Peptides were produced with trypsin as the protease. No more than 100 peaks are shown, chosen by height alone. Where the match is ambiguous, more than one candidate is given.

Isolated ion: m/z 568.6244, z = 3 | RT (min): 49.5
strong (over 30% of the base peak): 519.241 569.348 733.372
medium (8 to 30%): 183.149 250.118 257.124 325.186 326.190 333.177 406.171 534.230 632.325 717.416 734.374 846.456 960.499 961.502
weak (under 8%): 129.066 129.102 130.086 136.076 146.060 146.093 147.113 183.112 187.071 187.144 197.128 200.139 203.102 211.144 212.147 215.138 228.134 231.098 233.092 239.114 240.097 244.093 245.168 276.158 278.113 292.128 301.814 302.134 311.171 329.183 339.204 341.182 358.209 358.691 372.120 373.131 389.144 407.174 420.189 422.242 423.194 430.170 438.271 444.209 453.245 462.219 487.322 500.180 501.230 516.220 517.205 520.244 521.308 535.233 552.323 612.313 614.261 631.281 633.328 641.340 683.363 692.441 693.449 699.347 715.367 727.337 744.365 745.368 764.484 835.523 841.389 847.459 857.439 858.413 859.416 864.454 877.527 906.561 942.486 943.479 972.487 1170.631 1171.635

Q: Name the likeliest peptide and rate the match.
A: NYQQPINITIGEGEK (99%)

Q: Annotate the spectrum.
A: 147.113 y1, 276.158 y2, 333.177 y3, 462.219 y4, 519.241 y5, 632.325 y6, 733.372 y7, 846.456 y8, 960.499 y9, 1170.631 y11, 278.113 b2, 406.171 b3, 534.230 b4, 631.281 b5, 744.365 b6, 858.413 b7, 129.102 y1-H2O, 130.086 y1-NH3, 444.209 y4-H2O, 501.230 y5-H2O, 715.367 y7-H2O, 942.486 y9-H2O, 943.479 y9-NH3, 641.340 y12-NH3++, 389.144 b3-NH3, 516.220 b4-H2O, 517.205 b4-NH3, 614.261 b5-NH3, 727.337 b6-NH3, 841.389 b7-NH3, 250.118 a2, 183.149 internal PI-CO, 187.071 internal GE, 187.144 internal IT-CO, 197.128 internal IT-H2O, 200.139 internal IN-CO, 211.144 internal PI, 215.138 internal IT, 228.134 internal IN, 244.093 internal GEG, 257.124 internal QQ, 292.128 internal YQ, 311.171 internal NIT-H2O, 325.186 internal PIN, 329.183 internal NIT, 339.204 internal QPI, 420.189 internal YQQ, 438.271 internal PINI, 453.245 internal QPIN, 136.076 Imm-Y, 212.147 internal PI 13C, 407.174 b3 13C, 520.244 y5 13C, 535.233 b4 13C, 633.328 y6 13C, 734.374 y7 13C, 745.368 b6 13C, 847.459 y8 13C, 859.416 b7 13C, 961.502 y9 13C, 1171.635 y11 13C

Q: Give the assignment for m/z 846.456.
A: The peak at m/z 846.456 belongs to y8, i.e. the last 8 residues (ITIGEGEK), charge 1+.

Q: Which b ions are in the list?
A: b2, b3, b4, b5, b6 and b7.